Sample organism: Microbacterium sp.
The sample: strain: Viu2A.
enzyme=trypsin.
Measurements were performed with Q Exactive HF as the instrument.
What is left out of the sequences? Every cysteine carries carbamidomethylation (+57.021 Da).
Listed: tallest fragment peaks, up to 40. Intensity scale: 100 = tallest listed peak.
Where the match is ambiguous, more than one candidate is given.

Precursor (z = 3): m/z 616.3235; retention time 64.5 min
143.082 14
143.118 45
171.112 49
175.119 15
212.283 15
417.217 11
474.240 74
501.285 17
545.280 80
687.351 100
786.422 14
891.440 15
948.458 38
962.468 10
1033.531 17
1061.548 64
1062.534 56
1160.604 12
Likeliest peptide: VAVYTHGYGLVAAAGNQR (confidence 99%)
PTMs: none | Matched intensity: 82% | Backbone bonds with an ion: 9 of 17 | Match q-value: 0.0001 | Measured neutral mass: 1845.949 Da | Order not fixed by the main ion series: V1-A2, V3-Y8, N16-Q17
Matched peaks: 143.082 internal AA, 143.118 a2, 171.112 b2, 175.119 y1, 417.217 y3, 474.240 y4, 545.280 y5, 687.351 y7, 786.422 y8, 891.440 b8, 948.458 b9, 1061.548 b10, 1160.604 b11